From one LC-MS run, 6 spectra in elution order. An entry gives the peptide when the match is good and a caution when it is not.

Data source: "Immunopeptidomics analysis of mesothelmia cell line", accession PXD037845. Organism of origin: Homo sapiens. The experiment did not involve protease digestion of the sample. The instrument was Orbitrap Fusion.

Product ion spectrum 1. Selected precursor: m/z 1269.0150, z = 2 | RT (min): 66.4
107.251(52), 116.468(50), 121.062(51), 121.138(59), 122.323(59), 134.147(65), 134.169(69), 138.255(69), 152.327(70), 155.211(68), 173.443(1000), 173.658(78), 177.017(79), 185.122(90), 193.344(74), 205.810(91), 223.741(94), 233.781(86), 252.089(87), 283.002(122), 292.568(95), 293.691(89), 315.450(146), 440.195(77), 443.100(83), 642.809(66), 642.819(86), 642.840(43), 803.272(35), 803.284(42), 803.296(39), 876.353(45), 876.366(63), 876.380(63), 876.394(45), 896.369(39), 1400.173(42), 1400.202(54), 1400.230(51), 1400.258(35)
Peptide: unknown
Measured neutral mass: 2536.015 Da

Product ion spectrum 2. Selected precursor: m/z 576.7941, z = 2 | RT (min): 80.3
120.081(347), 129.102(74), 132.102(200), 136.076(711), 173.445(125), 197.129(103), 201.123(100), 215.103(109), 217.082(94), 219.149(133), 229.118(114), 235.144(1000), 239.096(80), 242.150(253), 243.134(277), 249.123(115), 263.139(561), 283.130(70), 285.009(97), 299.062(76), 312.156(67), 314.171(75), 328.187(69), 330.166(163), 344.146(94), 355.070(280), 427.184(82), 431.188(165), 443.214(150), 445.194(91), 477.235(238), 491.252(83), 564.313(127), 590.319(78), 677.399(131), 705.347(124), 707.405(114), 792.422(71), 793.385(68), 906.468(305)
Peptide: YVVDLDTSQL [high, 95%]
Measured neutral mass: 1151.574 Da
Explained peaks: 132.102 y1; 136.076 imm(Y); 201.123 DL-CO internal; 215.103 VD internal; 217.082 DT internal; 229.118 DL internal; 235.144 a2; 242.150 y2-H2O; 243.134 y2-NH3; 263.139 b2; 314.171 VVD internal; 328.187 VDL internal; 330.166 y3-NH3; 344.146 DLD internal; 443.214 VDLD internal; 445.194 DLDT internal; 477.235 b4; 590.319 b5; 705.347 b6

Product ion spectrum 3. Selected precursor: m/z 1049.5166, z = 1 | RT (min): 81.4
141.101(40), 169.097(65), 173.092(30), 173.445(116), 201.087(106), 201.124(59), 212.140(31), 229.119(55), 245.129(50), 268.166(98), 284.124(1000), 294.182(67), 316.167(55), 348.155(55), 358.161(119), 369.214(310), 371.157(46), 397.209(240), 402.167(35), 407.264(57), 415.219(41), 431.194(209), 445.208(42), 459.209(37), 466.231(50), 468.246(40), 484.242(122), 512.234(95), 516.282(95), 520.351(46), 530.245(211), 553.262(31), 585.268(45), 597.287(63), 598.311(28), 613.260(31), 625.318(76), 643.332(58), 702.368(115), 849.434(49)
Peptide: AEFPADISSI [high, 90%]
Measured neutral mass: 1048.509 Da
Explained peaks: 173.092 a2; 201.087 b2; 201.124 y2-H2O; 348.155 b3; 445.208 b4; 613.260 b6-H2O; 702.368 y7; 849.434 y8

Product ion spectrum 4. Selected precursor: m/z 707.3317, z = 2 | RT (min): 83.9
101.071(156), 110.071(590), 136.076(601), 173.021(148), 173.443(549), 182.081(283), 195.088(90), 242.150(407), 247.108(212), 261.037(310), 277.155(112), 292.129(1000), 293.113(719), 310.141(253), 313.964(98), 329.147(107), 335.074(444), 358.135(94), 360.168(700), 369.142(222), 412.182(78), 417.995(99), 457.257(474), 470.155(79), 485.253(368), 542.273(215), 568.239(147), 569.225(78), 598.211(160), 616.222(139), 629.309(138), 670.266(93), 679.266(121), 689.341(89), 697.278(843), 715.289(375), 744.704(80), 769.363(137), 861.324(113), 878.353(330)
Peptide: EEQDNVYLLQY [very high, 98%]
Measured neutral mass: 1412.649 Da
Explained peaks: 101.071 imm(Q); 136.076 imm(Y); 182.081 y1; 292.129 y2-H2O; 293.113 y2-NH3; 310.141 y2; 329.147 DNV internal; 358.135 QDN internal; 369.142 b3-H2O; 598.211 b5-H2O; 616.222 b5; 697.278 b6-H2O; 715.289 b6; 861.324 b7-NH3; 878.353 b7

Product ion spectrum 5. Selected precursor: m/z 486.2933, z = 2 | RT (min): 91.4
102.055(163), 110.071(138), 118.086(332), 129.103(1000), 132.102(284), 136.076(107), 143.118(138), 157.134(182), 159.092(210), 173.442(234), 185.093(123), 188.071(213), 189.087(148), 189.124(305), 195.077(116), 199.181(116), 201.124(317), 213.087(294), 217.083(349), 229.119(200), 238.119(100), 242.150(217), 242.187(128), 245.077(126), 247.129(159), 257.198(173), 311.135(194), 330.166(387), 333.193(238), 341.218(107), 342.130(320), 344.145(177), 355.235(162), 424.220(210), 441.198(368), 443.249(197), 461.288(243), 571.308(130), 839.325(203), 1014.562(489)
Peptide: SELIQLVAV [high, 90%]
Measured neutral mass: 970.572 Da
Explained peaks: 102.055 imm(E); 118.086 y1; 189.087 a2; 189.124 y2; 217.083 b2; 330.166 b3; 443.249 b4; 571.308 b5

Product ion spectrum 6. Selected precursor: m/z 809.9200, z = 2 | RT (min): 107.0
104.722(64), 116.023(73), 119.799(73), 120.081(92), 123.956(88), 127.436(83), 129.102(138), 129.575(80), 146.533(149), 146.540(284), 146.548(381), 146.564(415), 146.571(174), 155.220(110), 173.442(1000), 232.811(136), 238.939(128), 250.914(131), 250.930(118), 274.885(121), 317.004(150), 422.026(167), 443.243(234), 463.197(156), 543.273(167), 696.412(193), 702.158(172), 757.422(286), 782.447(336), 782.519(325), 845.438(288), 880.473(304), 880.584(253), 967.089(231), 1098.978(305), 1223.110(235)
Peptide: unidentified
Measured neutral mass: 1617.825 Da